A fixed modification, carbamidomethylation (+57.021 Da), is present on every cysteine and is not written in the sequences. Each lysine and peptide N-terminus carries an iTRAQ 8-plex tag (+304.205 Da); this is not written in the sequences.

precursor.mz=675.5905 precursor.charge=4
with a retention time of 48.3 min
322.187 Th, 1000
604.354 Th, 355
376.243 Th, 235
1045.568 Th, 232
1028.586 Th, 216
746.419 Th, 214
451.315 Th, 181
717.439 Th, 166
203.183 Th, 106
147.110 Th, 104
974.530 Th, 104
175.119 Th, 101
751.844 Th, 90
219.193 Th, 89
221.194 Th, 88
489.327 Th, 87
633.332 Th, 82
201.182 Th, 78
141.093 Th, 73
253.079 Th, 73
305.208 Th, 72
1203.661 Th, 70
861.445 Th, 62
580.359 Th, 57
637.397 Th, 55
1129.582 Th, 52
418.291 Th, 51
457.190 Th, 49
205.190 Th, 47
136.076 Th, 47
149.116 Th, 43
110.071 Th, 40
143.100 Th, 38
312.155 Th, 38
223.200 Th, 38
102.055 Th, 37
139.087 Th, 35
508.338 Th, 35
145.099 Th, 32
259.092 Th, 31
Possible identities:
#1 EHNIQCVSDDFLEEVEK (0.60)
#2 anything else (0.40)
Observed mass: 2698.333 Da
Fragment assignments: 102.055 is Imm-E; 110.071 is Imm-H; 451.315 is y1; 580.359 is y2; 751.844 is b10++

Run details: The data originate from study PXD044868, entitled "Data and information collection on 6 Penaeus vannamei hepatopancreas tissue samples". The sample was sourced from Penaeus vannamei. Digestion enzyme: trypsin. Run on Q Exactive HF.